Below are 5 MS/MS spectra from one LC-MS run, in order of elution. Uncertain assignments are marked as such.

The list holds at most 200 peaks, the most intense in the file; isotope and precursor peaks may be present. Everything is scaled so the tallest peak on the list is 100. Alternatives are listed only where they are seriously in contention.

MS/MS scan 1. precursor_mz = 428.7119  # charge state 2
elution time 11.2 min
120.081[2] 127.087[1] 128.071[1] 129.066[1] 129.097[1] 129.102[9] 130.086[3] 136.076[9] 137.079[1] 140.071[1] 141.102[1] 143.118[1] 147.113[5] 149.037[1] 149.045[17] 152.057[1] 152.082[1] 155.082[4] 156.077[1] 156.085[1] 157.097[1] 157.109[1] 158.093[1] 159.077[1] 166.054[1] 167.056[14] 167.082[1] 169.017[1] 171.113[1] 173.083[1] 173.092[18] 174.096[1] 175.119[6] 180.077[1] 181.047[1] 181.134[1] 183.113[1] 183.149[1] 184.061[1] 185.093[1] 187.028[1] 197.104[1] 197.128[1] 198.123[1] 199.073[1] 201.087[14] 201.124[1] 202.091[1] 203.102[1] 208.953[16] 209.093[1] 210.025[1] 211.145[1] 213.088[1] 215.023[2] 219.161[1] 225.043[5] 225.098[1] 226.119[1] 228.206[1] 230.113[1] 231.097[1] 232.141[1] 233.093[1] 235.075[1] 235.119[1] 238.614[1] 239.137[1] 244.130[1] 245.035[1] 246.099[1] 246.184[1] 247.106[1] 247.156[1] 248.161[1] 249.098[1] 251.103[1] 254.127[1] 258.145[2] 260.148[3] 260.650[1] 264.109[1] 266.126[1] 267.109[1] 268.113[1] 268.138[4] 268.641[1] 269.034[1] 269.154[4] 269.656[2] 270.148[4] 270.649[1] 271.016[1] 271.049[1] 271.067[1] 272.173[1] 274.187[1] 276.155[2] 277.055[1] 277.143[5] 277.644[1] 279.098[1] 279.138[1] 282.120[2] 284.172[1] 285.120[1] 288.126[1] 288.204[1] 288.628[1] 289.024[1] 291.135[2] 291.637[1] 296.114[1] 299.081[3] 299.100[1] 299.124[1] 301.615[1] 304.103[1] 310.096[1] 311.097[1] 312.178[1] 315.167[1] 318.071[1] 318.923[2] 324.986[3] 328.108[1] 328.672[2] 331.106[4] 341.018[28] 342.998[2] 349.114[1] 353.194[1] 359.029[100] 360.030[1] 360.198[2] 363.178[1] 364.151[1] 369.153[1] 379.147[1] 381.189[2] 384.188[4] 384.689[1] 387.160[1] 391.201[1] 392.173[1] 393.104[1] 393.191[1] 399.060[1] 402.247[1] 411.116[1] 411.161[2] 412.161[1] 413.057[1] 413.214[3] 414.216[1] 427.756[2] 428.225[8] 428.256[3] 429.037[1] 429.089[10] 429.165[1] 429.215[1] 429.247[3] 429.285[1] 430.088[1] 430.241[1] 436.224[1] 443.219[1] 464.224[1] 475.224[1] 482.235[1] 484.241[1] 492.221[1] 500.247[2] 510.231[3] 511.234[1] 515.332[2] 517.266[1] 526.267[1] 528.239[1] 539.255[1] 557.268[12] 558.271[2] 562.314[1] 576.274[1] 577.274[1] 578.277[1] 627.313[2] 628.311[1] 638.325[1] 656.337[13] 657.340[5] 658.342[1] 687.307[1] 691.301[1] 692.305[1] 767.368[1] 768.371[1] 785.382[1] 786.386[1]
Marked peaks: 129.102 is y1-H2O; 130.086 is y1-NH3; 147.113 is y1; 173.092 is a2; 174.096 is a2 isotope; 201.087 is b2; 202.091 is b2 isotope; 226.119 is int VGS-H2O; 244.130 is int VGS; 258.145 is y2-H2O; 264.109 is int GSH-H2O; 276.155 is y2; 279.138 is y5^2+; 282.120 is int GSH; 291.135 is b6^2+; 291.637 is b6^2+ isotope; 328.672 is y6^2+; 381.189 is int VGSH; 384.188 is y7-H2O^2+; 384.689 is y7-H2O^2+ isotope; 393.191 is y7^2+; 411.161 is int GSHE; 412.161 is int GSHE isotope; 413.214 is y3; 414.216 is y3 isotope; 482.235 is y4-H2O; 500.247 is y4; 539.255 is y5-H2O; 557.268 is y5; 558.271 is y5 isotope; 638.325 is y6-H2O; 656.337 is y6; 657.340 is y6 isotope; 658.342 is y6 2nd isotope; 767.368 is y7-H2O; 768.371 is y7-H2O isotope; 785.382 is y7; 786.386 is y7 isotope
Ranked matches:
- AEVGSHEK - 99%
Formula: C35H57N11O14

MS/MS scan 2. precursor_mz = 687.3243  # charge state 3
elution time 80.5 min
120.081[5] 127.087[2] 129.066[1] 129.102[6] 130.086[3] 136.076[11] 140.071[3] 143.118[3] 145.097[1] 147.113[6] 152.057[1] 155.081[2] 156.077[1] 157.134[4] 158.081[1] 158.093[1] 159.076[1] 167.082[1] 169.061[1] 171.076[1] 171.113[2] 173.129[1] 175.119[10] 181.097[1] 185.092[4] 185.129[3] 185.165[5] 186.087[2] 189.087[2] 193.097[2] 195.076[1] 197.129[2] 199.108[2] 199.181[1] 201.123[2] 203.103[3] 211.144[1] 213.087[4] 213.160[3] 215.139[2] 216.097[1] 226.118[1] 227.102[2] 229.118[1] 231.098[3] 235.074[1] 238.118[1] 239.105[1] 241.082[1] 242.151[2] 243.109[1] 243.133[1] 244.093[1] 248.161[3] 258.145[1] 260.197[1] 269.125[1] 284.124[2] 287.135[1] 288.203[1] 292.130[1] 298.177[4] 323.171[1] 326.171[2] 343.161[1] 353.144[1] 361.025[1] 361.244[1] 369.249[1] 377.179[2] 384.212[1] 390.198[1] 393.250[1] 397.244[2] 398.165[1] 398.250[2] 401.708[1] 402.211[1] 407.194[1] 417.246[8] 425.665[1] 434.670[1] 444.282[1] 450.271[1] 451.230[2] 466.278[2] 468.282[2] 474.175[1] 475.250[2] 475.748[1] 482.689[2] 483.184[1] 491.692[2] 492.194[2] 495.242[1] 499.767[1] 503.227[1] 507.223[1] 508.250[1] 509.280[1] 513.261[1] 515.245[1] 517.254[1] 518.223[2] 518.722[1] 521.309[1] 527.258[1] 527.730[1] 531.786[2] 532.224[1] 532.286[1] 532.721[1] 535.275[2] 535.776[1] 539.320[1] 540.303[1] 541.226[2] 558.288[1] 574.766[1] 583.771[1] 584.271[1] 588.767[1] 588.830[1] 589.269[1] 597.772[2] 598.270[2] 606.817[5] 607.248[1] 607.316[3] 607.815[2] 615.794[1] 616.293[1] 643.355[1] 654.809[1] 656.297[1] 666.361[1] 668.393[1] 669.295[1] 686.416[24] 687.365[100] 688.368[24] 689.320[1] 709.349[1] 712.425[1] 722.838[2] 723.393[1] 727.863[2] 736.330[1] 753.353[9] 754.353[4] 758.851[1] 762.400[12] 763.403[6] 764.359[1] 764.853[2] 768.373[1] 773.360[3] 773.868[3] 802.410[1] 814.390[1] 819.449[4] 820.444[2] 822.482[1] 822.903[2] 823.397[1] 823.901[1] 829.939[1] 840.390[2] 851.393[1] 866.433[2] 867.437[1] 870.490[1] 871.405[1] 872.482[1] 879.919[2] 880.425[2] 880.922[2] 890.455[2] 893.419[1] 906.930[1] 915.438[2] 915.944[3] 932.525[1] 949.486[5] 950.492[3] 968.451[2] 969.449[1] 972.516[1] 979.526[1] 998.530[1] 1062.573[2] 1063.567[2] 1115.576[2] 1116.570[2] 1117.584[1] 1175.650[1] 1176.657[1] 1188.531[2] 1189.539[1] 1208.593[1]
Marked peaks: 129.102 is y1-H2O; 130.086 is y1-NH3; 147.113 is y1; 203.103 is a2; 213.087 is b2-H2O; 231.098 is b2; 258.145 is y2-H2O; 269.125 is int TAN-H2O; 284.124 is b3-H2O; 287.135 is int TAN; 377.179 is y6^2+; 390.198 is y3; 398.165 is b4-H2O; 515.245 is b5; 527.258 is y4; 607.248 is int PEHNE; 616.293 is b6; 656.297 is y5; 722.838 is y12^2+; 736.330 is y6-NH3; 753.353 is y6; 754.353 is y6 isotope; 764.359 is y13-H2O^2+; 764.853 is y13-NH3^2+; 773.360 is y13^2+; 773.868 is y13^2+ isotope; 814.390 is y14-NH3^2+; 822.903 is y14^2+; 866.433 is y7; 867.437 is y7 isotope; 871.405 is y15-NH3^2+; 879.919 is y15^2+; 880.425 is y15^2+ isotope; 880.922 is y15^2+ 2nd isotope; 906.930 is y16-NH3^2+; 915.438 is y16^2+; 915.944 is y16^2+ isotope; 979.526 is y8
Ranked matches:
- ETANVTVDNVLIPEHNEK with a calcium ion in place of two protons (+37.947 Da) (unlocalised) - 90%

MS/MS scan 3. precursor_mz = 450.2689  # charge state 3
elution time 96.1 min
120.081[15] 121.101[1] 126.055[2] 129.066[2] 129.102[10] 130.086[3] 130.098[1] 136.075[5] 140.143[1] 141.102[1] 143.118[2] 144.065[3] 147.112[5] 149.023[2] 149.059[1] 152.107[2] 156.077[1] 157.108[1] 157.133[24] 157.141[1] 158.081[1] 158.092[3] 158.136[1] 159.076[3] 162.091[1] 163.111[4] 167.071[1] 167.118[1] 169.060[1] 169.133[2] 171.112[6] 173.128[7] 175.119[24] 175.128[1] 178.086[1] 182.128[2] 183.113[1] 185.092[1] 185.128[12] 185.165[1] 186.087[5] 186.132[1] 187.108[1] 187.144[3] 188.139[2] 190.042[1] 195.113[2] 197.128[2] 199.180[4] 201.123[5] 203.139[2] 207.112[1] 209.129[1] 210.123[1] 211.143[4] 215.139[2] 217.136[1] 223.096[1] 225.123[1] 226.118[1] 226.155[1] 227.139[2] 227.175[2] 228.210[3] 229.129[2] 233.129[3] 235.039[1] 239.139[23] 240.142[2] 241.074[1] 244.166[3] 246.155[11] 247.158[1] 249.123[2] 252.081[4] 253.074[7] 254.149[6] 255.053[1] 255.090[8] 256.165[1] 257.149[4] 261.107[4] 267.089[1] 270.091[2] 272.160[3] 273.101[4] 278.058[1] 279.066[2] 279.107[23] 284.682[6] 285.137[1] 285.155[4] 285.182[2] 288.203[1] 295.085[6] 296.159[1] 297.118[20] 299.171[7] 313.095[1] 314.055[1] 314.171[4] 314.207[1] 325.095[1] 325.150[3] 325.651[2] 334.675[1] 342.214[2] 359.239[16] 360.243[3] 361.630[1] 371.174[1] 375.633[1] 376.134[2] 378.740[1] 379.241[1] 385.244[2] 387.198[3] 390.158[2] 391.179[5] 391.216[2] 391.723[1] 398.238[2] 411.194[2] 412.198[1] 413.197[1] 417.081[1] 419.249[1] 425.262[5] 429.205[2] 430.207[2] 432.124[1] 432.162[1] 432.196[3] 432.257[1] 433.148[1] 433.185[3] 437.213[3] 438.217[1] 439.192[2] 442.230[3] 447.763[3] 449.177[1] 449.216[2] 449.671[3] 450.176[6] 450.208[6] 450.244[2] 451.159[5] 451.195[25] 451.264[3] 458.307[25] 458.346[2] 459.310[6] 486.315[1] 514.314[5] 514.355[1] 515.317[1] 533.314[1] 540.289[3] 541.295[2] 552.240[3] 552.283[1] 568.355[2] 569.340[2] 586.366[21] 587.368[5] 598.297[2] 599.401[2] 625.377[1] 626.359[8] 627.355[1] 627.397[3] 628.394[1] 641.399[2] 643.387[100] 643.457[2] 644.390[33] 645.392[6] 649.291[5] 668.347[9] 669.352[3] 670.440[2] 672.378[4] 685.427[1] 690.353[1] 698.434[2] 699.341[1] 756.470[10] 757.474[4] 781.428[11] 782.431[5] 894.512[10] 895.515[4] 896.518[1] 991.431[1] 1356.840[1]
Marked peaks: 120.081 is immonium F; 129.102 is y1-H2O; 130.086 is y1-NH3; 147.112 is y1; 157.133 is a2; 167.118 is b2-H2O; 185.128 is b2; 186.132 is b2 isotope; 284.682 is b5^2+; 285.182 is b5^2+ isotope; 299.171 is b3; 334.675 is y5^2+; 391.216 is y6^2+; 447.763 is y7^2+; 568.355 is b5; 668.347 is y5; 669.352 is y5 isotope; 781.428 is y6; 782.431 is y6 isotope; 894.512 is y7; 895.515 is y7 isotope; 896.518 is y7 2nd isotope
Ranked matches:
- LANRLLNFLM[+15.9949]K - 40%

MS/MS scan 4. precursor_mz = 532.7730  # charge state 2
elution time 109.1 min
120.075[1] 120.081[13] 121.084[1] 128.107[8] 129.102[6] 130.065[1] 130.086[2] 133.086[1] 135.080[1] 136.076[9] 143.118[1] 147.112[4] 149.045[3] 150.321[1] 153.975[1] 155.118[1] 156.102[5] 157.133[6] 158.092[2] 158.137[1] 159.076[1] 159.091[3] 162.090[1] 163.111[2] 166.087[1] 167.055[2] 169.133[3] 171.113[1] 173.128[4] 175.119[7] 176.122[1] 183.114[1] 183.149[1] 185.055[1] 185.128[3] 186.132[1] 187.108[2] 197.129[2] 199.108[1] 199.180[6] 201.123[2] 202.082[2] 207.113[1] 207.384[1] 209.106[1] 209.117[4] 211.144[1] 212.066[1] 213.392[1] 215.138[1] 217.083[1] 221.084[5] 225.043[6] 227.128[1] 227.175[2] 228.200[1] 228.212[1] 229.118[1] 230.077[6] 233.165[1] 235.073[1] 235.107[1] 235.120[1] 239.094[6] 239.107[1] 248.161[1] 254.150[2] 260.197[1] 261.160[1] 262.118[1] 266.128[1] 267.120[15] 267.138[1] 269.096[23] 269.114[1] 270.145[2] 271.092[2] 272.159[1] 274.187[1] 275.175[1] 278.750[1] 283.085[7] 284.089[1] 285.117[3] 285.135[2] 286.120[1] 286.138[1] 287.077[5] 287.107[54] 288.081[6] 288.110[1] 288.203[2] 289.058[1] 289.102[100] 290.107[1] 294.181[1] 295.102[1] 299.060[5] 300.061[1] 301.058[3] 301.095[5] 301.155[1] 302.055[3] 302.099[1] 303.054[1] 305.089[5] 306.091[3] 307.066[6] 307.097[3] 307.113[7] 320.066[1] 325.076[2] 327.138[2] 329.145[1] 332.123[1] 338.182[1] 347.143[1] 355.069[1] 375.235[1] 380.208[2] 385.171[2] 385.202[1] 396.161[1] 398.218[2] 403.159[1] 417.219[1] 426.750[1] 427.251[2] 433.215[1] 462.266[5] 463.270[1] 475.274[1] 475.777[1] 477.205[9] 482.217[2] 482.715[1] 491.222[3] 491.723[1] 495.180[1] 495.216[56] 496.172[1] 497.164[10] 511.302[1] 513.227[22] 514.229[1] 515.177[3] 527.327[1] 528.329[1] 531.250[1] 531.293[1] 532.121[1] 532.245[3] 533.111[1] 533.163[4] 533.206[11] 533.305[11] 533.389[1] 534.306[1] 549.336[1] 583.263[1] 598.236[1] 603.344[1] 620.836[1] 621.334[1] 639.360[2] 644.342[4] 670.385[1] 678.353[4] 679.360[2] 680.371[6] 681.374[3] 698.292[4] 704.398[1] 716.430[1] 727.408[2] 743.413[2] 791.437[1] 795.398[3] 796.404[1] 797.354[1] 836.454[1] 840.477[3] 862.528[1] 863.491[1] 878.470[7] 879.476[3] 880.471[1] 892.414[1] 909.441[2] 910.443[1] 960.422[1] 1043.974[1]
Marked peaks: 120.081 is immonium F; 121.084 is immonium F isotope; 128.107 is a1; 156.102 is b1; 158.092 is y1-NH3; 175.119 is y1; 176.122 is y1 isotope; 270.145 is b2; 274.187 is y2; 375.235 is y3; 385.171 is b3; 462.266 is y4; 463.270 is y4 isotope; 680.371 is y6; 681.374 is y6 isotope; 795.398 is y7; 796.404 is y7 isotope; 892.414 is y8-NH3; 909.441 is y8; 910.443 is y8 isotope
Ranked matches:
- [+42.0106]-LNDFASTVR - 40%

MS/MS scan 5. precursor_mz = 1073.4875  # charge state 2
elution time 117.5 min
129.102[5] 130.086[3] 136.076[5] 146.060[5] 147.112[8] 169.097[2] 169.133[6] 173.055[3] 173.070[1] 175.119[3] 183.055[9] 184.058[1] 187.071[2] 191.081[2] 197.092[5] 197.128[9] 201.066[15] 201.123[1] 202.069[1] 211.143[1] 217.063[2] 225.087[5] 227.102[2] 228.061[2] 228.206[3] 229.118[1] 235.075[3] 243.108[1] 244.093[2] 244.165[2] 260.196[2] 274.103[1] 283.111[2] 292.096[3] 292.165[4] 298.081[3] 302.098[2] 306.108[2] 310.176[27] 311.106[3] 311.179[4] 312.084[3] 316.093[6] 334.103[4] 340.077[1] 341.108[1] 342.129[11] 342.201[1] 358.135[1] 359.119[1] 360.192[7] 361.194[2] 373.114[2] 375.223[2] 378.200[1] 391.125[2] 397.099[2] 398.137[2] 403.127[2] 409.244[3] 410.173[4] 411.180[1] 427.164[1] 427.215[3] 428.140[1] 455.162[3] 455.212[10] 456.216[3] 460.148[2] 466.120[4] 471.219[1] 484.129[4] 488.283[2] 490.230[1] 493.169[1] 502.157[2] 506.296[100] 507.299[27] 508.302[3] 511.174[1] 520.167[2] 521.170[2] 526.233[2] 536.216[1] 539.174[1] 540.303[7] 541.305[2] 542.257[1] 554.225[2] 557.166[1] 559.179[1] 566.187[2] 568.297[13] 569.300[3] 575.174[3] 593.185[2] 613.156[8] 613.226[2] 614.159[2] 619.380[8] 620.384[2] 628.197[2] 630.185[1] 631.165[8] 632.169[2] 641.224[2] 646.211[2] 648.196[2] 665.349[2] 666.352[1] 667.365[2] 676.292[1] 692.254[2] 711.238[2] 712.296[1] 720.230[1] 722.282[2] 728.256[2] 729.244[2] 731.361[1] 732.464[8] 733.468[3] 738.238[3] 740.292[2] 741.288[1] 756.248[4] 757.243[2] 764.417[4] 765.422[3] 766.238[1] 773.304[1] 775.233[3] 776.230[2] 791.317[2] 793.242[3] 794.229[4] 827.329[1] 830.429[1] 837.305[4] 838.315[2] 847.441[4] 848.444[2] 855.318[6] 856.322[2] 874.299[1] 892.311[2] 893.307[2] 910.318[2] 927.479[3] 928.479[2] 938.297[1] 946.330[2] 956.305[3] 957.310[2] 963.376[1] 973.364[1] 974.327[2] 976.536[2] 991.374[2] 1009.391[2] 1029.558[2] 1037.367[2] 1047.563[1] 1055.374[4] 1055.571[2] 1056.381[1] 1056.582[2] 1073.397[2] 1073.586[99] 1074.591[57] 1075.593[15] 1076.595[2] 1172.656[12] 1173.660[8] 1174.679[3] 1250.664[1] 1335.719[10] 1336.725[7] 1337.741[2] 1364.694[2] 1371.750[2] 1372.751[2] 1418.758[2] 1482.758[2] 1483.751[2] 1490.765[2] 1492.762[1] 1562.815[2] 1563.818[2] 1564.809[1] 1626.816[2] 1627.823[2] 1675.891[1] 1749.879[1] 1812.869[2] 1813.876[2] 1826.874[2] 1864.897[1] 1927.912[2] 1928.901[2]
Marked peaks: 129.102 is y1-H2O; 130.086 is y1-NH3; 136.076 is immonium Y; 147.112 is y1; 169.133 is int VP-CO; 173.055 is int DG; 187.071 is int GE; 191.081 is a1; 197.128 is int VP; 201.123 is int DL-CO; 211.143 is int LP; 217.063 is int SM[+15.9949]-H2O; 227.102 is int PE; 229.118 is int DL; 235.075 is int SM[+15.9949]; 244.093 is int GEG; 274.103 is int EGS; 283.111 is int M[+15.9949]Y-CO; 292.096 is int GSM[+15.9949]; 292.165 is y2-H2O; 302.098 is int DGE; 306.108 is a2; 310.176 is y2; 311.106 is int M[+15.9949]Y; 311.179 is y2 isotope; 316.093 is b2-H2O; 334.103 is b2; 342.129 is int PED; 342.201 is int DLL; 359.119 is int DGEG; 360.192 is int YVP; 361.194 is int YVP isotope; 373.114 is b3-H2O; 391.125 is b3; 398.137 is int SM[+15.9949]Y; 409.244 is y3; 410.173 is int M[+15.9949]YV; 411.180 is int M[+15.9949]YV isotope; 455.162 is int GSM[+15.9949]Y; 455.212 is int PEDL; 456.216 is int PEDL isotope; 488.283 is y4-H2O; 502.157 is b4-H2O; 506.296 is y4; 507.299 is y4 isotope; 508.302 is y4 2nd isotope; 520.167 is b4; 559.179 is b5-H2O; 568.297 is int PEDLL; 569.300 is int PEDLL isotope; 619.380 is y5; 620.384 is y5 isotope; 646.211 is b6-H2O; 665.349 is int PEDLLP; 666.352 is int PEDLLP isotope; 732.464 is y6; 733.468 is y6 isotope; 793.242 is b7-H2O; 910.318 is b8-CH4SO; 946.330 is a8; 956.305 is b8-H2O; 957.310 is b8-H2O isotope; 974.327 is b8; 976.536 is y8; 1009.391 is b9-CH4SO; 1055.374 is b9-H2O; 1055.571 is y9-H2O; 1056.381 is b9-H2O isotope; 1056.582 is y9-H2O isotope; 1172.656 is y10; 1173.660 is y10 isotope; 1335.719 is y11; 1336.725 is y11 isotope; 1418.758 is y12-CH4SO; 1482.758 is y12; 1483.751 is y12 isotope; 1562.815 is y14-CH4SO; 1563.818 is y14-CH4SO isotope; 1564.809 is y14-CH4SO 2nd isotope; 1626.816 is y14; 1627.823 is y14 isotope; 1812.869 is y16; 1813.876 is y16 isotope; 1927.912 is y17; 1928.901 is y17 isotope
Ranked matches:
- W[+31.9898]DGEGSM[+15.9949]YVPEDLLPVYK - 90%
Formula: C97H140N20O33S

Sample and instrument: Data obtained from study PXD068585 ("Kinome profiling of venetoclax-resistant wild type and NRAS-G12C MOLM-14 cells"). The sample under study is from Homo sapiens. The sample: strain: MOLM-14; material: cells; genotype: NRAS G12C; extract: multiplexed kinase inhibitor bead enrichment. Protease used: trypsin. Mass spectrometer: Q Exactive HF. Fragmentation method: HCD.